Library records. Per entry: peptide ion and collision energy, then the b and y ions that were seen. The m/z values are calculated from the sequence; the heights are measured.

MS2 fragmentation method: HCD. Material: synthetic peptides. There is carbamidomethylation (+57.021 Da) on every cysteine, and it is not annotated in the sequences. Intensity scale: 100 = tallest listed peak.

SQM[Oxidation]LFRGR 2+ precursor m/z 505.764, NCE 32
175.119	64	y1
216.098	100	b2
232.140	27	y2
324.701	19	y5++
363.133	15	b3
388.242	10	y3
398.218	18	y6++
535.310	10	y4
648.394	11	y5
779.387	17	b6
795.429	9	y6
836.408	13	b7

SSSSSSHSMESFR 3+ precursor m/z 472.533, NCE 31
175.071	38	b2
175.119	8	y1
262.103	1	b3
322.187	2	y2
349.135	1	b4
409.219	11	y3
447.200	23	y7++
490.716	15	y8++
534.232	24	y9++
538.262	11	y4
577.748	44	y10++
621.264	100	y11++
664.780	24	y12++
669.302	16	y5
756.334	39	y6
893.393	11	y7
980.425	5	y8
1067.458	3	y9

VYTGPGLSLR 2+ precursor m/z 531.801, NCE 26
175.119	2	y1
263.139	38	b2
288.203	1	y2
321.700	23	y6++
350.211	5	y7++
364.187	10	b3
375.235	7	y3
400.735	13	y8++
421.208	3	b4
482.267	7	y9++
488.319	3	y4
545.341	4	y5
642.393	36	y6
688.366	1	b7
699.415	43	y7
800.462	100	y8
963.526	7	y9

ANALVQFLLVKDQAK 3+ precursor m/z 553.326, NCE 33
147.113	11	y1
186.087	96	b2
218.150	10	y2
257.124	58	b3
295.169	1	y5++
344.703	2	y6++
346.208	11	y3
370.208	6	b4
401.245	7	y7++
457.787	6	y8++
461.235	24	y4
469.277	1	b5
531.321	30	y9++
589.330	41	y5
595.351	41	y10++
644.885	100	y11++
688.399	49	y6
701.427	41	y12++
736.945	42	y13++
744.404	1	b7
793.967	5	y14++
801.483	60	y7
914.567	43	y8
1061.635	58	y9
1189.694	13	y10
1288.762	4	y11

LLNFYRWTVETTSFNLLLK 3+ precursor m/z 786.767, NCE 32
147.113	26	y1
187.144	2	y3++
227.175	70	b2
260.197	36	y2
341.218	36	b3
373.281	21	y3
486.365	10	y4
488.287	10	b4
547.793	7	b8++
600.408	16	y5
661.848	3	b10++
747.476	31	y6
807.451	17	b6
834.508	61	y7
854.475	10	y14++
935.556	45	y8
936.007	22	y15++
993.510	12	b16++
993.531	12	b7
1009.541	26	y16++
1036.604	40	y9
1066.562	100	y17++
1094.578	23	b8
1123.104	14	y18++
1165.646	44	y10
1193.647	20	b9
1264.715	8	y11
1322.689	18	b10
1423.737	3	b11

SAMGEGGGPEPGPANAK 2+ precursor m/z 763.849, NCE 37
147.113	7	y1
159.076	11	b2
218.150	5	y2
290.117	5	b3
332.193	9	y3
347.138	4	b4
403.230	2	y4
440.730	1	y9++
476.181	1	b5
500.283	19	y5
526.262	7	y12++
557.304	9	y6
619.294	2	y14++
647.245	1	b8
654.357	100	y7
720.333	2	y16++
783.400	2	y8
880.452	12	y9
937.474	9	y10
994.495	7	y11
1051.517	16	y12
1180.559	2	y13
1237.581	7	y14

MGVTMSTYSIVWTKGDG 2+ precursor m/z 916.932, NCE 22
189.069	25	b2
288.138	26	b3
376.183	38	y4
389.185	20	b4
477.230	61	y5
520.226	13	b5
607.258	7	b6
663.310	100	y6
708.305	13	b7
762.378	47	y7
773.366	27	y14++
851.411	12	y16++
871.369	8	b8
875.462	17	y8
879.415	26	b16++
962.494	34	y9
1125.557	41	y10
1170.553	21	b11
1226.605	48	y11
1313.637	78	y12
1356.633	6	b12
1444.678	34	y13
1545.725	27	y14

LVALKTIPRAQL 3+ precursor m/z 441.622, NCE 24
132.102	7	y1
213.160	47	b2
260.160	1	y2
263.192	1	b5++
284.197	6	b3
292.679	12	y5++
313.715	1	b6++
331.198	1	y3
349.221	1	y6++
370.257	1	b7++
397.281	2	b4
463.793	17	y8++
487.299	1	y4
496.834	1	b9++
520.335	6	y9++
525.376	1	b5
532.353	1	b10++
555.853	100	y10++
584.352	45	y5
596.382	11	b11++
605.388	32	y11++
626.424	6	b6
697.436	4	y6
739.508	1	b7
798.483	13	y7
926.578	3	y8
1039.662	1	y9

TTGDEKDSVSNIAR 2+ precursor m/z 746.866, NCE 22
175.119	12	y1
203.103	16	b2
246.156	10	y2
375.151	30	b4
495.272	7	y9++
504.194	28	b5
559.794	61	y10++
560.315	47	y5
617.307	15	y11++
632.289	25	b6
645.818	100	y12++
659.383	8	y6
696.342	25	y13++
834.348	7	b8
861.442	76	y8
933.416	19	b9
989.537	37	y9
1020.448	9	b10
1118.580	27	y10
1290.628	12	y12
1318.612	12	b13

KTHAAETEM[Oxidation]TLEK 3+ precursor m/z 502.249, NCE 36
147.113	97	y1
184.108	13	b3++
219.627	34	b4++
230.150	11	b2
255.145	37	b5++
276.155	95	y2
319.165	2	y5++
319.666	38	b6++
367.209	84	b3
370.190	24	b7++
389.239	73	y3
434.210	4	y7++
434.712	19	b8++
438.246	45	b4
490.287	100	y4
508.229	18	b9++
509.283	39	b5
558.753	3	b10++
637.323	96	y5
638.326	74	b6
679.816	3	b12++
688.822	19	y12++
739.373	18	b7
766.365	52	y6
867.413	46	y7
868.416	43	b8
996.455	12	y8
1015.451	3	b9

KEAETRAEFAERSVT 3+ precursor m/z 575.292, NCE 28
120.066	1	y1
258.145	3	b2
458.225	4	b4
458.230	4	b8++
462.267	1	y4
591.310	1	y5
631.804	1	b11++
633.826	18	y11++
662.347	2	y6
698.347	8	y12++
733.865	71	y13++
798.387	100	y14++
802.905	1	b14++
809.415	2	y7
1009.495	1	y9

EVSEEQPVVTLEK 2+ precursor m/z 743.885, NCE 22
147.113	6	y1
229.118	18	b2
276.155	8	y2
316.150	5	b3
389.239	8	y3
393.242	1	y7++
445.193	8	b4
457.271	1	y8++
490.287	35	y4
521.793	4	y9++
574.235	11	b5
586.314	2	y10++
589.356	12	y5
629.830	27	y11++
679.364	3	y12++
688.424	3	y6
702.294	16	b6
785.477	100	y7
799.347	1	b7
898.415	2	b8
913.535	32	y8
997.484	8	b9
1042.578	27	y9
1098.531	1	b10
1171.620	10	y10
1211.615	1	b11
1258.652	38	y11
1340.658	1	b12